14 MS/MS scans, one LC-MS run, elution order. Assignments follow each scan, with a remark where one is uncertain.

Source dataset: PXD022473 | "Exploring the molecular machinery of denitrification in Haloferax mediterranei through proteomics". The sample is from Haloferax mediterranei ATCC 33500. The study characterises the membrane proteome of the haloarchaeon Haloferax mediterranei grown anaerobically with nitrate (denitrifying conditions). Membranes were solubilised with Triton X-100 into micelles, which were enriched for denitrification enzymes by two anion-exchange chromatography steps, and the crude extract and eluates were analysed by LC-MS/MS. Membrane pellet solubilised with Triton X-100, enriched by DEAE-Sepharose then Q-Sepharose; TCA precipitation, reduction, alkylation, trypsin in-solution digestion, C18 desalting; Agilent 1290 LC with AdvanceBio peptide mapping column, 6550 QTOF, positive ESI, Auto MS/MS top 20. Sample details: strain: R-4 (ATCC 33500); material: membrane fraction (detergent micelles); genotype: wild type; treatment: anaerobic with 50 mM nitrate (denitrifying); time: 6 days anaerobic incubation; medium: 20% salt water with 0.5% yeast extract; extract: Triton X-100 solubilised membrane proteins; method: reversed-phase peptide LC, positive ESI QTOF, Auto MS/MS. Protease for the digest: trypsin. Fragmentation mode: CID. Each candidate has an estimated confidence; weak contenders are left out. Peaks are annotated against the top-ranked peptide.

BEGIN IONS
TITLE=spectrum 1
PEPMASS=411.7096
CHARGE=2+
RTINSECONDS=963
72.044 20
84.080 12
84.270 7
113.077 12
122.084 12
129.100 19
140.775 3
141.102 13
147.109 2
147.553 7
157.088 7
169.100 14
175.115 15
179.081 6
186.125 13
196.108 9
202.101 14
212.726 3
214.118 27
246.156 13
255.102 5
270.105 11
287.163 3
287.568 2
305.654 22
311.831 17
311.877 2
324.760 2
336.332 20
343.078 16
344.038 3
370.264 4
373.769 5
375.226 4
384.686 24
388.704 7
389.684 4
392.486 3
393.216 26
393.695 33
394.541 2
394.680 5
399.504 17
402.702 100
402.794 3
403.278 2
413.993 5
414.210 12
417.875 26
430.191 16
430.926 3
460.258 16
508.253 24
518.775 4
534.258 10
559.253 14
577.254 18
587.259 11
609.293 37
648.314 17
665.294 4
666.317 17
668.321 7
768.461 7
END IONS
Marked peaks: {"y1 +R": 175.115, "y2 +A": 246.156, "y3 +F": 393.216, "y4 +D": 508.253, "y5 +T": 609.293, "y6 +G": 666.317, "b2 +(fo)-KG": 214.118, "b4 +TD": 430.191, "b5 +F": 577.254, "y6-18": 648.314, "b2-18": 196.108, "b5-18": 559.253, "a1": 129.100, "a2": 186.125, "prec-18^2+": 402.702, "Imm-K-17": 84.080}
Peptide: (fo)-KGTDFAR
P(correct): 60%
Next best: K(fo)GTDFAR, 30%

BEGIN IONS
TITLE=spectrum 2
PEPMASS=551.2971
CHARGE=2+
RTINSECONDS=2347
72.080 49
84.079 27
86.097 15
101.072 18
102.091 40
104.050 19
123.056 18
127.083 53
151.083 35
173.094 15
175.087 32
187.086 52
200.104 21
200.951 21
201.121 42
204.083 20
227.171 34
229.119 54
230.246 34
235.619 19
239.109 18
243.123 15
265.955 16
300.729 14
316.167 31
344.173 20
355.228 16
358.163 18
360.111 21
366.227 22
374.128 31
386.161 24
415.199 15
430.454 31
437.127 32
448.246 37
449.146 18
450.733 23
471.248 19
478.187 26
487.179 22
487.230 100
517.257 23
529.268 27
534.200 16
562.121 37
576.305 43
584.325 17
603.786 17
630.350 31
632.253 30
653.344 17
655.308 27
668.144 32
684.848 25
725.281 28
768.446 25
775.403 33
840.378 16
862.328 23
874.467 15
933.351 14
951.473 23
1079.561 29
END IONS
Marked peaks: none made
Peptide: no confident match

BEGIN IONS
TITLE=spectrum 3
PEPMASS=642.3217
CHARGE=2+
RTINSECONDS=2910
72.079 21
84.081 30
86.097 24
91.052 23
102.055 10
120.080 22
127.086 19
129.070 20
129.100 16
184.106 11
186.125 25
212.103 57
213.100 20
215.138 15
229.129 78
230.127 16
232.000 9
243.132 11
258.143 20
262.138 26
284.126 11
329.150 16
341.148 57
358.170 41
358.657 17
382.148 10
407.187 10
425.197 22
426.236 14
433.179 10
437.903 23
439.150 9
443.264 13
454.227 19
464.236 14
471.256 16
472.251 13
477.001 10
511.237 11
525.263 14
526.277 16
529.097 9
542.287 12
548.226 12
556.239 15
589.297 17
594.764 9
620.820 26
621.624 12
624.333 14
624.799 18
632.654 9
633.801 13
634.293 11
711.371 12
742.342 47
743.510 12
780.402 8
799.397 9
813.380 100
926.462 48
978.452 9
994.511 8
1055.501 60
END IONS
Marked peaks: {"y2 +DK": 262.138, "y3 +Y": 425.197, "y4 +M": 556.239, "y6 +VS": 742.342, "y7 +A": 813.380, "y7^2+": 407.187, "y8 +I": 926.462, "y9 +E": 1055.501, "b2 +GK(carb)": 229.129, "b3 +E": 358.170, "b4 +I": 471.256, "b5 +A": 542.287, "y1-18": 129.100, "b2-17": 212.103, "b3-17": 341.148, "b4-17": 454.227, "b5-17": 525.263, "b6-17": 624.333, "b7-17": 711.371, "prec-17^2+": 633.801, "EI-28 internal": 215.138, "EI internal": 243.132, "AVS internal": 258.143, "Imm-V": 72.079, "Imm-K-17": 84.081, "Imm-L/I": 86.097, "Imm-E": 102.055}
Peptide: GK(carb)EIAVSMYDK
P(correct): 80%
Next best: (carb)-GKEIAVSMYDK, 10%

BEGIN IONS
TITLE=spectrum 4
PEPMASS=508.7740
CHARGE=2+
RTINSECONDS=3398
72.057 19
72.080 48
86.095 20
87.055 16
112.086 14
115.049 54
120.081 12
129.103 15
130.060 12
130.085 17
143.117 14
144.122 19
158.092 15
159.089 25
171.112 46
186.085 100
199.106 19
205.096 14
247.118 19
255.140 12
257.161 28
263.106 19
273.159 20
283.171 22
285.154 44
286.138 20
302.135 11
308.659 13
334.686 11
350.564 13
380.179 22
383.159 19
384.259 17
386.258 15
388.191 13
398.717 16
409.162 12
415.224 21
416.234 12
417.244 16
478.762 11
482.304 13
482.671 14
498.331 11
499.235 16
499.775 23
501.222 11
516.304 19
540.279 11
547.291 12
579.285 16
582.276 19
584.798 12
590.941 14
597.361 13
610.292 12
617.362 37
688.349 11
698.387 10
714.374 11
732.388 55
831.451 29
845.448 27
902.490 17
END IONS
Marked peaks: {"y3 +LER": 417.244, "y5 +TV": 617.362, "y6 +D": 732.388, "y7 +V": 831.451, "y7^2+": 416.234, "y8 +A": 902.490, "b1 +(carb)-A": 115.049, "b2 +A": 186.085, "b3 +V": 285.154, "b5 +DT": 501.222, "y6-18": 714.374, "a1": 87.055, "a2": 158.092, "a3": 257.161, "prec-18^2+": 499.775, "AV-28 internal": 143.117, "AV internal": 171.112, "AVD internal": 286.138, "Imm-V": 72.080, "Imm-L/I": 86.095, "Imm-R-17": 112.086}
Peptide: (carb)-AAVDTVLER
P(correct): 90%
Modified residues: carbamylation on the N-terminus; Error: +3.6 ppm; Order not shown by the fragments: L7-R9

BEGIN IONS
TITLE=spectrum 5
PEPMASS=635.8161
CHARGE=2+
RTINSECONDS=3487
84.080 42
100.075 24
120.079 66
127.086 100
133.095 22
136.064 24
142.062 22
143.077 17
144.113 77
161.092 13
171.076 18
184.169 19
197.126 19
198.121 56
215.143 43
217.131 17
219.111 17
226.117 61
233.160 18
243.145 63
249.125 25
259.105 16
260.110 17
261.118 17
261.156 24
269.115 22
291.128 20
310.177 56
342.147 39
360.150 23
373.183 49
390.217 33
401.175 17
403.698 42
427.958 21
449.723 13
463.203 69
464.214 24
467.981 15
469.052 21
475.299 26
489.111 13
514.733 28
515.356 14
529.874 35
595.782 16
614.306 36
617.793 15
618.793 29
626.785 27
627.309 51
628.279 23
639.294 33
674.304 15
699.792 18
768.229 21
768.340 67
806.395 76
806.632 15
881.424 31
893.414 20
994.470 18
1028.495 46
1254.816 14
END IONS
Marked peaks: {"y2 +YK": 310.177, "y5 +VDD": 639.294, "y6 +E": 768.340, "y7 +L": 881.424, "y8 +F": 1028.495, "b2 +K(carb)A": 243.145, "b3 +F": 390.217, "b2-17": 226.117, "b3-17": 373.183, "a1": 144.113, "prec-17^2+": 627.309, "Imm-K-17": 84.080, "Imm-F": 120.079}
Peptide: K(carb)AFLEVDDYK
P(correct): 90%
Modified residues: carbamylation on K1; Error: -5.1 ppm; Order not shown by the fragments: K1-A2, V6-D8, Y9-K10

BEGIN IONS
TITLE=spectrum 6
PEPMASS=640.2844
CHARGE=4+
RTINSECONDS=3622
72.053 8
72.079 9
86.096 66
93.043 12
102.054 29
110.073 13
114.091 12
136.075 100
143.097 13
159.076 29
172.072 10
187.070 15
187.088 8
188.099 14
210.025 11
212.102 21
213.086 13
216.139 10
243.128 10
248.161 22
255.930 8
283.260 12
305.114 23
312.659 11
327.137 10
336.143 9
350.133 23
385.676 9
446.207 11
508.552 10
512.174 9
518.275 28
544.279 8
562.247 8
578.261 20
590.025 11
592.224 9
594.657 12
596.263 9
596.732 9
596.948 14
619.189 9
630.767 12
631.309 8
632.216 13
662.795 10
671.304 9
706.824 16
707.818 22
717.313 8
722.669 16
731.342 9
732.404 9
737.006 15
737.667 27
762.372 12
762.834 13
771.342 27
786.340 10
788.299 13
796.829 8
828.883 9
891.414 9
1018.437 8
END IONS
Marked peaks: {"y2 +TK": 248.161, "y6": 762.372, "y7 +E": 891.414, "y7^2+": 446.207, "y9^2+ +TY": 578.261, "y11^2+ +GE": 671.304, "y12^2+ +A": 706.824, "y13^2+ +E": 771.342, "y19^3+": 737.006, "b2 +DA": 187.070, "b3 +Y": 350.133, "y11-17^2+": 662.795, "y13-17^2+": 762.834, "a2": 159.076, "GN internal": 172.072, "PD internal": 213.086, "Imm-L/I": 86.096, "Imm-E": 102.054, "Imm-H": 110.073, "Imm-Y": 136.075}
Peptide: DAYPDK(carb)GNLEAGETYEHTFETK
P(correct): 40%

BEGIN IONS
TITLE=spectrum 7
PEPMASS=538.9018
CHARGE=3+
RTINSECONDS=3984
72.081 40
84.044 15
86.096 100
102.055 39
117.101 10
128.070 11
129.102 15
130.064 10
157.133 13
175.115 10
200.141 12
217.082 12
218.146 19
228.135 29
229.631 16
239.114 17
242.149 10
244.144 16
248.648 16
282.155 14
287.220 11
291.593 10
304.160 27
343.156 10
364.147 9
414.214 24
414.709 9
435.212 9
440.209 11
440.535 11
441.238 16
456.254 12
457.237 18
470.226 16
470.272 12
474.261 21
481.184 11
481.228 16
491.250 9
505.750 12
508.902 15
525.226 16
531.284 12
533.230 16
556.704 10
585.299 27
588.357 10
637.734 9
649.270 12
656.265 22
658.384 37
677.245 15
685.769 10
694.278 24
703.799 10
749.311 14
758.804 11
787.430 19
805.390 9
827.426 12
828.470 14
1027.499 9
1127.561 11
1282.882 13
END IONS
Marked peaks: none made
Peptide: unidentified

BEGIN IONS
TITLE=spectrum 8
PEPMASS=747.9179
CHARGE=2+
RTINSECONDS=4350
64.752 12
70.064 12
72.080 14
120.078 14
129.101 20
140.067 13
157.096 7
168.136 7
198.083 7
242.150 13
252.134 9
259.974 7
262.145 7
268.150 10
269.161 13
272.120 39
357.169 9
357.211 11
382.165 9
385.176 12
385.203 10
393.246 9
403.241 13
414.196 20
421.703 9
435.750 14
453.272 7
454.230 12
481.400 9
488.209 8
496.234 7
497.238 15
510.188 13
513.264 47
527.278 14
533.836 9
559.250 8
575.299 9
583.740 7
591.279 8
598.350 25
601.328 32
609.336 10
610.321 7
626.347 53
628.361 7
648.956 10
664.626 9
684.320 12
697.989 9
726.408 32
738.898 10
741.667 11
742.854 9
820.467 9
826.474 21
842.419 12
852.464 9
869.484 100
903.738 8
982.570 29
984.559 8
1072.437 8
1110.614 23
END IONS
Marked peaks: {"y2 +SR": 262.145, "y5 +PIE": 601.328, "y7 +PK(carb)": 869.484, "y8 +L": 982.570, "y9 +Q": 1110.614, "b2 +GV": 157.096, "b3 +D": 272.120, "b4 +L": 385.203, "b5 +Q": 513.264, "b6 +L": 626.347, "y7-17": 852.464, "b5-17": 496.234, "b6-17": 609.336, "a2": 129.101, "a4": 357.211, "a6": 598.350, "prec-18^2+": 738.898, "LQ internal": 242.150, "PK(carb) internal": 269.161, "Imm-P": 70.064, "Imm-V": 72.080}
Peptide: GVDLQLPK(carb)PIESR
P(correct): 90%
Modified residues: carbamylation on K8; Error: +0.7 ppm; Order not shown by the fragments: G1-V2, P7-K8, P9-E11, S12-R13

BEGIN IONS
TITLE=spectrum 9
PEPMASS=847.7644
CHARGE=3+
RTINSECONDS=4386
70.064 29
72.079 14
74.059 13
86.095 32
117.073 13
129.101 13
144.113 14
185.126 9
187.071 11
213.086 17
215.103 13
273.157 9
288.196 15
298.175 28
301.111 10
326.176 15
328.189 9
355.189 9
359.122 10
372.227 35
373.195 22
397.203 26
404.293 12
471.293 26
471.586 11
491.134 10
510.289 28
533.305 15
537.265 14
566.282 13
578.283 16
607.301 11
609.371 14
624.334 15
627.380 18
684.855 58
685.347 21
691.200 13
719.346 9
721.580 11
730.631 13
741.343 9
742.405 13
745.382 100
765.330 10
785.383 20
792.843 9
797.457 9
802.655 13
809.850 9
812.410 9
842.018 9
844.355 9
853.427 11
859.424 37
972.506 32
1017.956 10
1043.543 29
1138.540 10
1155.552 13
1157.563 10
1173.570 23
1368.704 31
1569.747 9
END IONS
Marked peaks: {"y5": 533.305, "y7 +PD": 745.382, "y7^2+": 373.195, "y8 +N": 859.424, "y9 +L": 972.506, "y10 +A": 1043.543, "y13 +PDI": 1368.704, "y13^2+": 684.855, "b2 +K(carb)T": 273.157, "b3 +V": 372.227, "b4 +V": 471.293, "b6 +GV": 627.380, "b7 +D": 742.405, "b11": 1173.570, "b15^2+": 785.383, "b6-18": 609.371, "b8-18": 853.427, "b11-18": 1155.552, "b11-18^2+": 578.283, "a1": 144.113, "PD internal": 213.086, "VD internal": 215.103, "PDIA internal": 397.203, "PDIAL internal": 510.289, "PDIALN internal": 624.334, "Imm-P": 70.064, "Imm-V": 72.079, "Imm-T": 74.059, "Imm-L/I": 86.095}
Peptide: K(carb)TVVGVDENSTPDIALNPDSASLR
P(correct): 15%
Next best: (carb)-KTVVGVDENSTPDIALNPDSASLR, 10%

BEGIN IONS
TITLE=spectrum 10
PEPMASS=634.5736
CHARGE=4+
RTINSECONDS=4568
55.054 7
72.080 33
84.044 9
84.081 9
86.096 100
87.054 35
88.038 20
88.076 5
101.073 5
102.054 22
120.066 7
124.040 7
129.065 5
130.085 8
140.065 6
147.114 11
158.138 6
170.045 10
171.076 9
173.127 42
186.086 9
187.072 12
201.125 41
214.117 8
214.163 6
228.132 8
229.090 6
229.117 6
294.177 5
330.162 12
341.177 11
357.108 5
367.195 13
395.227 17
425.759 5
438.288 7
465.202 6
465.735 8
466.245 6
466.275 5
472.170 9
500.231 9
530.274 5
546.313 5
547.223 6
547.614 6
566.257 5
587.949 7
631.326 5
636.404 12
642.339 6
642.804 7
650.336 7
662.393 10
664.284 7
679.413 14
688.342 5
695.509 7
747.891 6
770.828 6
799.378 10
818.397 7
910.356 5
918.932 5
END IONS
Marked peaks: {"y1 +K": 147.114, "y2 +F": 294.177, "y3 +T": 395.227, "y5 +K(carb)L": 679.413, "b2 +TV": 201.125, "b3 +E": 330.162, "b6 +STL": 631.326, "b7 +G": 688.342, "y1-17": 130.085, "y5-17": 662.393, "b5-18": 500.231, "b8-18": 799.378, "a2": 173.127, "GA internal": 129.065, "QG internal": 186.086, "GE internal": 187.072, "NV internal": 214.117, "LN internal": 228.132, "NN internal": 229.090, "VE internal": 229.117, "Imm-V": 72.080, "Imm-E-18": 84.044, "Imm-K-17": 84.081, "Imm-L/I": 86.096, "Imm-N": 87.054, "Imm-D": 88.038, "Imm-E": 102.054}
Peptide: TVESTLGELNNDQGANNVK(carb)LTFK
P(correct): 40%

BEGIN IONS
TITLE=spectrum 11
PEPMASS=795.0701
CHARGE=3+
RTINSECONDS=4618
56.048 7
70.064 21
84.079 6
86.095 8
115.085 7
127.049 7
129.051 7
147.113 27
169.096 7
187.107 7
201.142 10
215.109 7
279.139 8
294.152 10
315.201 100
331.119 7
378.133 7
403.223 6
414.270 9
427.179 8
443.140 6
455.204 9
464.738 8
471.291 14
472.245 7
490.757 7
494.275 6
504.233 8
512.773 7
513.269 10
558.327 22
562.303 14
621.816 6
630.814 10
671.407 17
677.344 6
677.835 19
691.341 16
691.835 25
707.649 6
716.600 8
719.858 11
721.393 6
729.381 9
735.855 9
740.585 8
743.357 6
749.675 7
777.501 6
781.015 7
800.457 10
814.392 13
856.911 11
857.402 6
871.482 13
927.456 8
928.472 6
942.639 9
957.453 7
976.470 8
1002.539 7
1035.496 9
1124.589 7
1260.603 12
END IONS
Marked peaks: {"y1 +K": 147.113, "y3 +PA": 315.201, "y4 +V": 414.270, "y5 +G": 471.291, "y6 +S": 558.327, "y7 +I": 671.407, "y8 +E": 800.457, "y9 +A": 871.482, "y10 +M": 1002.539, "y12 +EE": 1260.603, "y12^2+": 630.814, "b8": 927.456, "b9^2+ +P": 512.773, "b10^2+ +V": 562.303, "b12^2+ +EE": 691.341, "b15^2+ +MAE": 856.911, "y12-18^2+": 621.816, "y14-18^2+": 719.858, "b18-18^2+": 976.470, "PA internal": 169.096, "Imm-P": 70.064, "Imm-K-17": 84.079, "Imm-L/I": 86.095}
Peptide: (carb)-LKGHVADYPVEEMAEISGVPAK
P(correct): 45%
Next best: LK(carb)GHVADYPVEEMAEISGVPAK, 10%

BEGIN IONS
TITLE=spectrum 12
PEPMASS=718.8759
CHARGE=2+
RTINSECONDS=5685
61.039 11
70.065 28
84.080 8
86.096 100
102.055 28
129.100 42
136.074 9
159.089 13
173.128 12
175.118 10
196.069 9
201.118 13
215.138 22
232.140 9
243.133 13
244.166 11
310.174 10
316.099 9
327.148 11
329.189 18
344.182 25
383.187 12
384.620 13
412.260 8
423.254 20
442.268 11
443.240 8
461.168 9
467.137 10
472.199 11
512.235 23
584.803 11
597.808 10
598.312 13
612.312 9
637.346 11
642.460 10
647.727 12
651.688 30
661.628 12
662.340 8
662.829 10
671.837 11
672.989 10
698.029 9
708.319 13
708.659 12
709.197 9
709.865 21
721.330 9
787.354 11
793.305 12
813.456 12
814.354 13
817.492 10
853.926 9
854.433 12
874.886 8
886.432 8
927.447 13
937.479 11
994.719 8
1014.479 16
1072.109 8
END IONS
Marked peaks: {"y2 +YK": 310.174, "y3 +I": 423.254, "y5 +VD": 637.346, "y7 +HY": 937.479, "y10^2+ +TVG": 597.808, "y11^2+ +E": 662.340, "b2 +LE": 243.133, "b3 +T": 344.182, "b9": 1014.479, "y1-18": 129.100, "a2": 215.138, "prec-18^2+": 709.865, "Imm-K-17": 84.080, "Imm-L/I": 86.096, "Imm-E": 102.055, "Imm-Y": 136.074, "y10^2+ isotope": 598.312}
Peptide: LETVGHYVDIYK
P(correct): 99%
Modified residues: none; Error: +1.8 ppm; Cleavage: one end was not made by the enzyme; Order not shown by the fragments: V4-G5, H6-Y7, V8-D9, Y11-K12

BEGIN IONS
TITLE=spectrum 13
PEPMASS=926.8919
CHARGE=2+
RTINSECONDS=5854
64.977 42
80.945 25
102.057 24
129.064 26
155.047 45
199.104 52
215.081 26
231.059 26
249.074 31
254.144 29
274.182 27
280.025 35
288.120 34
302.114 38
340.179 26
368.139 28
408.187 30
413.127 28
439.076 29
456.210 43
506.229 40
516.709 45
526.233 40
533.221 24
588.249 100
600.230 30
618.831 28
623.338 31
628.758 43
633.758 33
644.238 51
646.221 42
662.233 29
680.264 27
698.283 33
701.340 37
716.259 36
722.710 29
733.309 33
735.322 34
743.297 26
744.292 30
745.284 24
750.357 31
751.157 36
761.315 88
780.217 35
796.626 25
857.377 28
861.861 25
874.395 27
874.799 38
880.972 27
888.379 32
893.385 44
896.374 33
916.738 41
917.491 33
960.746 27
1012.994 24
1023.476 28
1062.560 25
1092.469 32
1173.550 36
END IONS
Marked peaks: {"y2 +DD": 249.074, "y5 +PEL": 588.249, "y6 +F": 735.322, "y9 +IED": 1092.469, "b6": 662.233, "b7 +V": 761.315, "b8 +I": 874.395, "y2-18": 231.059, "y10-18": 1173.550, "b2-17": 155.047, "b6-18": 644.238, "b7-18": 743.297, "b7-17": 744.292, "b8-17": 857.377}
Peptide: GNEMTEVIEDFPELDD
P(correct): 90%
Modified residues: none; Error: -1.5 ppm; Cleavage: one end was not made by the enzyme; Order not shown by the fragments: G1-E6, E9-D10, P12-L14

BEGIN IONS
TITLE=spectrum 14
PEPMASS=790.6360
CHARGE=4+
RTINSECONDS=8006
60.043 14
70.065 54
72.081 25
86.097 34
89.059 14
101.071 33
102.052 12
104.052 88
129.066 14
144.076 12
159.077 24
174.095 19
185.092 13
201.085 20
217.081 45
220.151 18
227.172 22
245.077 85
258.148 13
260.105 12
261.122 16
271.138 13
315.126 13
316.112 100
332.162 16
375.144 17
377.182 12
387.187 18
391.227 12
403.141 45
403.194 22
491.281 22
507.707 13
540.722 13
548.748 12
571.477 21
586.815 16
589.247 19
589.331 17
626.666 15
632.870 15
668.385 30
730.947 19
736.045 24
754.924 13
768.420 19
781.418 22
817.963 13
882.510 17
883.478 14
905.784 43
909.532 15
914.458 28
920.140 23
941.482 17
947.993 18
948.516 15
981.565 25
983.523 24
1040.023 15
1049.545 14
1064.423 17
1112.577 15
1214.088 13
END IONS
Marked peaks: none made
Peptide: none found